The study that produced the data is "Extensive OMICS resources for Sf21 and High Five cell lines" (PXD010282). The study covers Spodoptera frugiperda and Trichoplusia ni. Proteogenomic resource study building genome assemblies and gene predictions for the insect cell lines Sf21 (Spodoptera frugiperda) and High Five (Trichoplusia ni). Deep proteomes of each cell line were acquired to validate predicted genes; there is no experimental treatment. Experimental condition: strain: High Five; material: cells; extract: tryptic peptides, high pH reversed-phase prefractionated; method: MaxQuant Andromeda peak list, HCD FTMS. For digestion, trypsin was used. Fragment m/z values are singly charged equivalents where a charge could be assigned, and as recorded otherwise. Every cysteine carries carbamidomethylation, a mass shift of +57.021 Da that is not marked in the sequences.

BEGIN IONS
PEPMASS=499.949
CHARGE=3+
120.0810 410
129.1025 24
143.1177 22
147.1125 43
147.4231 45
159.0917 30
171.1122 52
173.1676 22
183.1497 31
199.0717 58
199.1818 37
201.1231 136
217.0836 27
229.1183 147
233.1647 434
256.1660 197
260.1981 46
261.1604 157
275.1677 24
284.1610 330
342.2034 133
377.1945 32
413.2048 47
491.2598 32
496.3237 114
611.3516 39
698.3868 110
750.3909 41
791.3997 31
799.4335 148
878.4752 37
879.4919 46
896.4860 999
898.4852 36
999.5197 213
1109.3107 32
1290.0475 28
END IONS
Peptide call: FLLDLPTSN[Deamidated]HVLK
Confidence: 99%
Not ruled out: none found
Modifications: deamidation on N9
Formula: C70H112N16O20
Theoretical neutral mass: 1496.8239 Da
Share of listed intensity explained: 68%
Protein: NTF2-related export protein (LOC113498689, A0A7E5W2T7)
Position in protein: 60-72
Observed mass: 1496.825 Da
Stretches of unproven order: F1-L2, L3-L5, H10-V11
Explained peaks:
ion	m/z
immonium F	120.0810
y1-H2O	129.1025
y1	147.1125
int. LD-CO	201.1231
int. LD	229.1183
a2	233.1647
y2	260.1981
b2	261.1604
int. LLD	342.2034
y4	496.3237
y5	611.3516
y6	698.3868
y7	799.4335
y8-H2O	878.4752
y8	896.4860